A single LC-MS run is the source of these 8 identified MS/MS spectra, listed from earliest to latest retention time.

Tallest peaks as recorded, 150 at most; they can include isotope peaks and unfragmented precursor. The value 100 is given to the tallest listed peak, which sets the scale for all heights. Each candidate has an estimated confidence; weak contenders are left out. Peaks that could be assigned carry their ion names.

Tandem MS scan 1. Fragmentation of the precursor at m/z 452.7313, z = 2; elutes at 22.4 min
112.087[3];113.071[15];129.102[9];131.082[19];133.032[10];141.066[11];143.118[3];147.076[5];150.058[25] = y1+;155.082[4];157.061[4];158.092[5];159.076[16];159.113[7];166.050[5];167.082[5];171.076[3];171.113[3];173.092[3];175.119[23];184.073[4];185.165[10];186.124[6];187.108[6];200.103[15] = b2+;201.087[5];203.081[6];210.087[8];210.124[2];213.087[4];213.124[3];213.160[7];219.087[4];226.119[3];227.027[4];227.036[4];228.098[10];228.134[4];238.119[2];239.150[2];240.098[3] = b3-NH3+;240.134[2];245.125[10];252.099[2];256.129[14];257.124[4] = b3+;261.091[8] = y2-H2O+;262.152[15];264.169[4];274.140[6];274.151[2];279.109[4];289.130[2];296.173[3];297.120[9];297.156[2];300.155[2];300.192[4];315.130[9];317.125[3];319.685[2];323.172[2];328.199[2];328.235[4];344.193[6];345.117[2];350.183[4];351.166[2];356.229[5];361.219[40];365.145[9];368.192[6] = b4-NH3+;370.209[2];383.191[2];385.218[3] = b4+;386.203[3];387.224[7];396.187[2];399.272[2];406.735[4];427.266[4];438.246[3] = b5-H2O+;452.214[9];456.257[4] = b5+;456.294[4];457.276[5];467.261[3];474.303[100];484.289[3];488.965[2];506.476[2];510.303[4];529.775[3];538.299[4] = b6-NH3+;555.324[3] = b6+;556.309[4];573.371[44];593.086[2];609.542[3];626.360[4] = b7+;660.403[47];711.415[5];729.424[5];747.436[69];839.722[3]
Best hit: AQGKAVAEM [90%]
Modified residues: none
Monoisotopic mass: 903.4484 Da
Explained intensity: 10%
Protein's organism: Homo sapiens
Measured neutral mass: 903.448 Da
Order not shown by the fragments: A1-Q2
Looks chimeric with: GTSSVIVSR [z=2] - b2+ 159.076, y1+ 175.119, y2+ 262.152, y3+ 361.219, y4+ 474.303, y5+ 573.371, y6+ 660.403, y7+ 747.436

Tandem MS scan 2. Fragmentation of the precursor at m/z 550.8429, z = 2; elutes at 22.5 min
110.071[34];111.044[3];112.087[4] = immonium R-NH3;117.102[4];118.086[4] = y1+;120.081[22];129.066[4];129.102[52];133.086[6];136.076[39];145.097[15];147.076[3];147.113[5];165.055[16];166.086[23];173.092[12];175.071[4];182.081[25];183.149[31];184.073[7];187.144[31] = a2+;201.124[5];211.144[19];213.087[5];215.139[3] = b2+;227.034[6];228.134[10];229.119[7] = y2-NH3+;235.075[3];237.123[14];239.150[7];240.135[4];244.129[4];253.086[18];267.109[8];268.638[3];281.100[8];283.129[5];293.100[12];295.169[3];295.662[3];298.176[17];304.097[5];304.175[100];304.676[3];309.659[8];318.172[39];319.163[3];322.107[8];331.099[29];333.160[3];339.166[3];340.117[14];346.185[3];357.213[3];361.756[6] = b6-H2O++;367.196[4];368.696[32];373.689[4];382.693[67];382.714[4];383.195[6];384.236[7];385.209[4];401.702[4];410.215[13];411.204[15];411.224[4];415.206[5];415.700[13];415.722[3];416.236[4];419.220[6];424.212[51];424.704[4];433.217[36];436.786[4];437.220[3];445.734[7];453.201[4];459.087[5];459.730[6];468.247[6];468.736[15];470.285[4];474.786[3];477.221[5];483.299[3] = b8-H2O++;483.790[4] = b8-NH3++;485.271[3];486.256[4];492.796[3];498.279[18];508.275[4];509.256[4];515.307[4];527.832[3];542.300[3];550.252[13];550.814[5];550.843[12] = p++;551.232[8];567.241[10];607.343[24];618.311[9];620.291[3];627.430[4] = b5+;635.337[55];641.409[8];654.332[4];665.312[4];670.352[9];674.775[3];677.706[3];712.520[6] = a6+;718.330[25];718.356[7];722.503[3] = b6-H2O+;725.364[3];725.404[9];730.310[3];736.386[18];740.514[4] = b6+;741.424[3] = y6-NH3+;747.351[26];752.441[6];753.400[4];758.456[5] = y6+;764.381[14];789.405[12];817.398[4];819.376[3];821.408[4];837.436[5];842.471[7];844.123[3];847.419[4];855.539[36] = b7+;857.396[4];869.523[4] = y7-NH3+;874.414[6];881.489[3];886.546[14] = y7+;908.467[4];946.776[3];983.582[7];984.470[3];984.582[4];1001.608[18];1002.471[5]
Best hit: TLKRKLDQV [90%]
Modified residues: none
Monoisotopic mass: 1099.6713 Da
Explained intensity: 10%
Protein's organism: Homo sapiens
Measured neutral mass: 1099.671 Da
Order not shown by the fragments: T1-L2, R4-K5
Looks chimeric with: VQRNHETAF [z=2] - y1+ 166.086, b2+ 228.134, y2+ 237.123, b3+ 384.236, b4+ 498.279, b5+ 635.337, b6+ 764.381, y7+ 874.414, y8+ 1002.471

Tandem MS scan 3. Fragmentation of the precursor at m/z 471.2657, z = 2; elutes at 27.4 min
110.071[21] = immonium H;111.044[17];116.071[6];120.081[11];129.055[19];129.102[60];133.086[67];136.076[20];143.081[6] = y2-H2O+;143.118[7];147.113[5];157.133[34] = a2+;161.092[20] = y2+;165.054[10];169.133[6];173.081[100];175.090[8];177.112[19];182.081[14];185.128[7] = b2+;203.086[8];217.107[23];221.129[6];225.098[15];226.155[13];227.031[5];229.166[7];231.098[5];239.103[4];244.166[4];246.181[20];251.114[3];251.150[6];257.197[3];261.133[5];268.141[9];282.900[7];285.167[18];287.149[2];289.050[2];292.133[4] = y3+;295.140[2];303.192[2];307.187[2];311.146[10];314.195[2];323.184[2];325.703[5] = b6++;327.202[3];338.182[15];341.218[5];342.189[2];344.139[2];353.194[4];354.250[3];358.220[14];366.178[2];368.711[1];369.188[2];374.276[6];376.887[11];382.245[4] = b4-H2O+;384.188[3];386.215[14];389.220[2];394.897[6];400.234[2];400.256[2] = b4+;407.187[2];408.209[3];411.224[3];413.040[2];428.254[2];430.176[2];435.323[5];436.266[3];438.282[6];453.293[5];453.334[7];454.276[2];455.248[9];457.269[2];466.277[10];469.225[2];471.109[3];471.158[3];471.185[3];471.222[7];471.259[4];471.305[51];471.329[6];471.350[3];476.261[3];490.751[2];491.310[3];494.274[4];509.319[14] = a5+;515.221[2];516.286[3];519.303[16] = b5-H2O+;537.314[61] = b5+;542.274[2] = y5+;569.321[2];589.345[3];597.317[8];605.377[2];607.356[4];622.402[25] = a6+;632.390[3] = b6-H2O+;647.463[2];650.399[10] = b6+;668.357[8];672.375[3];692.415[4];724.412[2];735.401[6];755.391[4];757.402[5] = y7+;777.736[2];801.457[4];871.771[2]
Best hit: ALKSHIMAA [99%]
Modified residues: none
Monoisotopic mass: 940.5164 Da
Explained intensity: 21%
Protein's organism: Homo sapiens
Measured neutral mass: 940.517 Da
Order not shown by the fragments: A1-L2, K3-S4

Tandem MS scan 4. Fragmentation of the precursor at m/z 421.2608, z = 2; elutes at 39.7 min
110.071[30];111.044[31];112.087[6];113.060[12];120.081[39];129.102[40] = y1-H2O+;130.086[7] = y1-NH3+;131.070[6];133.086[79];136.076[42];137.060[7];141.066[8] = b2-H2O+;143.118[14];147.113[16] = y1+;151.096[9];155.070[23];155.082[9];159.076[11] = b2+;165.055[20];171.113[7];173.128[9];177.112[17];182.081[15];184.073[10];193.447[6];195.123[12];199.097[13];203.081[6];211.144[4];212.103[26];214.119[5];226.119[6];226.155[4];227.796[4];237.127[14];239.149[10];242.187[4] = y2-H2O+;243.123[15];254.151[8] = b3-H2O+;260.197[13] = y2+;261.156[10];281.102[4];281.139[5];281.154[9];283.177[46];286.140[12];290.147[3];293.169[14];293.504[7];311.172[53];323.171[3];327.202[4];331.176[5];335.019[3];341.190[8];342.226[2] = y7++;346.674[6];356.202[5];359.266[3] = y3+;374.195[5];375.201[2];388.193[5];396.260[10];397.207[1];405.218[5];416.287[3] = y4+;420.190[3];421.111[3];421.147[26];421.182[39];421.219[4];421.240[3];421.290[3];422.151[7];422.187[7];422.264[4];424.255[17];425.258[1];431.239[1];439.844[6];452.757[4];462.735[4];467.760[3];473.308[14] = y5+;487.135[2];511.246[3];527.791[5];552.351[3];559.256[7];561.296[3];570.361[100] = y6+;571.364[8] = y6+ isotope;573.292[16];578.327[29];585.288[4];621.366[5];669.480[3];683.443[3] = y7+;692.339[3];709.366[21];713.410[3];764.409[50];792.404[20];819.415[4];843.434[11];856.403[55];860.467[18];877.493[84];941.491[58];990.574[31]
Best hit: ASLPGGVLK [90%]
Modified residues: none
Monoisotopic mass: 840.5069 Da
Explained intensity: 16%
Protein's organism: Homo sapiens
Measured neutral mass: 840.507 Da
Order not shown by the fragments: A1-S2

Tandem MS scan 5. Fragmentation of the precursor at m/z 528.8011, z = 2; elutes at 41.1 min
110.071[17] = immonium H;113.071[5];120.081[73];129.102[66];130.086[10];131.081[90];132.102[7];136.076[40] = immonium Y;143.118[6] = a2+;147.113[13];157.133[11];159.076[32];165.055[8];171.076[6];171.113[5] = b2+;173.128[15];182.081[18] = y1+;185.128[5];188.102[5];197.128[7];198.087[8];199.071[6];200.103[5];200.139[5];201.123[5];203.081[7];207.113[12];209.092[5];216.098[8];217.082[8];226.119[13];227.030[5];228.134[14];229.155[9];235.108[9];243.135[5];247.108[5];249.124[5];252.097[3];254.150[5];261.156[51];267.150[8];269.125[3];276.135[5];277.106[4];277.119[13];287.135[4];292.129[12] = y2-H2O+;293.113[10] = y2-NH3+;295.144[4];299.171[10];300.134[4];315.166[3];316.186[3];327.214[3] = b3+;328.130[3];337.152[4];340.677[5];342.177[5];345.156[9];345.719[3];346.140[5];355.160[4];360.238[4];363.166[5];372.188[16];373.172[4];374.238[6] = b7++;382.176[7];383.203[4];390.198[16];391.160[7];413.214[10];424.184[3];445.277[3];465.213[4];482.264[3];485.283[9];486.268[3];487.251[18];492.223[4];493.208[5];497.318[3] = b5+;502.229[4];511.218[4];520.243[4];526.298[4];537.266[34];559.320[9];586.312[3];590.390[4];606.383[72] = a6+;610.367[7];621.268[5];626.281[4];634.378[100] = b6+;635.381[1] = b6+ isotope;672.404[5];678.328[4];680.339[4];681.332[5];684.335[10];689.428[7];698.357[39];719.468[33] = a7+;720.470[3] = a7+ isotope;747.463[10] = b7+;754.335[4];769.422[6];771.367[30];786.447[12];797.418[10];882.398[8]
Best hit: AVRLGHIQY [85%]; or something else [15%]
Modified residues: none
Monoisotopic mass: 1055.5876 Da
Explained intensity: 25%
Protein's organism: Homo sapiens
Measured neutral mass: 1055.588 Da
Order not shown by the fragments: A1-V2, L4-G5
Looks chimeric with: SAQSFFENK [z=2] - y1+ 147.113, b2+ 159.076, y2+ 261.156, b3+ 287.135, y3+ 390.198, y4+ 537.266, y5+ 684.335, y6+ 771.367

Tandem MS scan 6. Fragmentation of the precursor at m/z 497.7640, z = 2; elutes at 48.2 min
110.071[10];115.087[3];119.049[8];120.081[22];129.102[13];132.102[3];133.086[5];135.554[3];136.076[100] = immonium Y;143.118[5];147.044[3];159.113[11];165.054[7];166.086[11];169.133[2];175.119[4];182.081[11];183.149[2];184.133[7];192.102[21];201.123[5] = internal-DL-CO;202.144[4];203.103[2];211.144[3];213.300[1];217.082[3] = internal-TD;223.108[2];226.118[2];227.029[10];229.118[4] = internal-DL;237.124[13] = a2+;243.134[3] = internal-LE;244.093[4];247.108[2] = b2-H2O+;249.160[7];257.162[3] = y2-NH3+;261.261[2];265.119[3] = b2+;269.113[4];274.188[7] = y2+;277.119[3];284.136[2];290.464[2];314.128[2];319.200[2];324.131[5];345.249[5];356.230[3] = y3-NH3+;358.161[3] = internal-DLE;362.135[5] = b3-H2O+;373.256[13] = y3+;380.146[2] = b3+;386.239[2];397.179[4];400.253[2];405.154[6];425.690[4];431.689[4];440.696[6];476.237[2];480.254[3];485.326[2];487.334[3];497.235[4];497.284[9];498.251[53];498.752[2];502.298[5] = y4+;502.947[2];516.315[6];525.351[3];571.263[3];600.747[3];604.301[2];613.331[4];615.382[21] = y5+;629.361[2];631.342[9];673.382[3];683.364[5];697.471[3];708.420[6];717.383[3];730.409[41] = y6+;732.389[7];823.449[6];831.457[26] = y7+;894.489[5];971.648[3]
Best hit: YTDLEVRV [99%]
Modified residues: none
Monoisotopic mass: 993.5131 Da
Explained intensity: 40%
Protein's organism: Homo sapiens
Measured neutral mass: 993.513 Da
Order not shown by the fragments: R7-V8

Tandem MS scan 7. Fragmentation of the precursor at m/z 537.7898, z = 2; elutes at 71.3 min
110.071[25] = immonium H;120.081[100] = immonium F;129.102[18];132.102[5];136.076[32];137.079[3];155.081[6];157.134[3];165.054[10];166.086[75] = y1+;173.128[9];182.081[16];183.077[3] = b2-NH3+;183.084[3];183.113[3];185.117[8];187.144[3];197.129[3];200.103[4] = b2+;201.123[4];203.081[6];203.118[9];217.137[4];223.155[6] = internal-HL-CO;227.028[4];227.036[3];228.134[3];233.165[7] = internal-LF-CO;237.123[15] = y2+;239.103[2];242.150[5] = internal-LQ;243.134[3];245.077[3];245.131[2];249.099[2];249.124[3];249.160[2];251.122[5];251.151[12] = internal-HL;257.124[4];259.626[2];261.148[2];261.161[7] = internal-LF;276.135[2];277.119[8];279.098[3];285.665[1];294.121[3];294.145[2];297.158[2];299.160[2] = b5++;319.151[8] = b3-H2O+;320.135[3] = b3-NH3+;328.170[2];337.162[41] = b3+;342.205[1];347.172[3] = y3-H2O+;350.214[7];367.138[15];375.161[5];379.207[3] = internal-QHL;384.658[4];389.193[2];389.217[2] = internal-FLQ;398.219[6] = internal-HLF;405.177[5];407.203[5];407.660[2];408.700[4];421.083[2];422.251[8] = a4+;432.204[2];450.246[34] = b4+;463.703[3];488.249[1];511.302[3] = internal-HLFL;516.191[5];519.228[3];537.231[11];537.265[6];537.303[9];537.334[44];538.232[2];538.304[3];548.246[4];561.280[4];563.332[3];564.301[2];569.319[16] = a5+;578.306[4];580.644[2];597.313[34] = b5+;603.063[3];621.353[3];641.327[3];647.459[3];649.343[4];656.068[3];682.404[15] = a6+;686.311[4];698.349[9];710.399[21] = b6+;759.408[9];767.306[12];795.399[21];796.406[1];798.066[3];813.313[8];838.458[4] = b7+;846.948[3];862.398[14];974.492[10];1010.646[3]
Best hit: AQHLFLQAF [99%]
Modified residues: none
Monoisotopic mass: 1073.5658 Da
Explained intensity: 49%
Protein's organism: Homo sapiens
Measured neutral mass: 1073.565 Da
Order not shown by the fragments: A1-Q2

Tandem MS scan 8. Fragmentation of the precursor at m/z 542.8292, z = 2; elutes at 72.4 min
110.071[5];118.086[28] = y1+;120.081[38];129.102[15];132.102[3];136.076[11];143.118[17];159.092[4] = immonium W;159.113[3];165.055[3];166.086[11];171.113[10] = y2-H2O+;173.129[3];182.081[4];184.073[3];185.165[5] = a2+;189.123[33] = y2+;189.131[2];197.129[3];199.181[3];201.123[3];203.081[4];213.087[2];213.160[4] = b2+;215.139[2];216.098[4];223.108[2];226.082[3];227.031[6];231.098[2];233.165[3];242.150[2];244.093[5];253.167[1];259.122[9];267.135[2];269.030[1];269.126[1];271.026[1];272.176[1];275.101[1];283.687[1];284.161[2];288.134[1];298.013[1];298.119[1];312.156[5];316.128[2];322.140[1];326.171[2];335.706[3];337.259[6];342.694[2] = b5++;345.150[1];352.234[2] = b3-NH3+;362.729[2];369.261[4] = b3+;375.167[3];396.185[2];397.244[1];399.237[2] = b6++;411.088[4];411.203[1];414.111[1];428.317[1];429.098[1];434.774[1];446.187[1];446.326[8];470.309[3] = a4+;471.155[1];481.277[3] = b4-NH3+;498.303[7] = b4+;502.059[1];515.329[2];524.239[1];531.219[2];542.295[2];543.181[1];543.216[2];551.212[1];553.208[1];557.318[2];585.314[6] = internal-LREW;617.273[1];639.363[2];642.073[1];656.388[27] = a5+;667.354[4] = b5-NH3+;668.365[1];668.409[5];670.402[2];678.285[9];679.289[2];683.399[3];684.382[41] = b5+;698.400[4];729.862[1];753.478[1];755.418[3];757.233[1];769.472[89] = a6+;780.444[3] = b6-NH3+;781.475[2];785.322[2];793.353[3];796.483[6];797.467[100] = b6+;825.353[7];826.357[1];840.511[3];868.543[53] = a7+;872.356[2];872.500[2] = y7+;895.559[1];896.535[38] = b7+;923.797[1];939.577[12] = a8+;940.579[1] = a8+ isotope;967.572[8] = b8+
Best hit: VLREWLVAV [99%]
Modified residues: none
Monoisotopic mass: 1083.6441 Da
Explained intensity: 61%
Protein's organism: Homo sapiens
Measured neutral mass: 1083.644 Da
Order not shown by the fragments: V1-L2

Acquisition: The analysed material came from Homo sapiens. Sample conditions: material: lung tumor tissue; clinical group: non-small cell lung carcinoma; extract: MHC class I immunoprecipitation (W6/32), eluted peptides. The peptides under study were measured in the absence of a protease digestion step. Which instrument? orbitrap.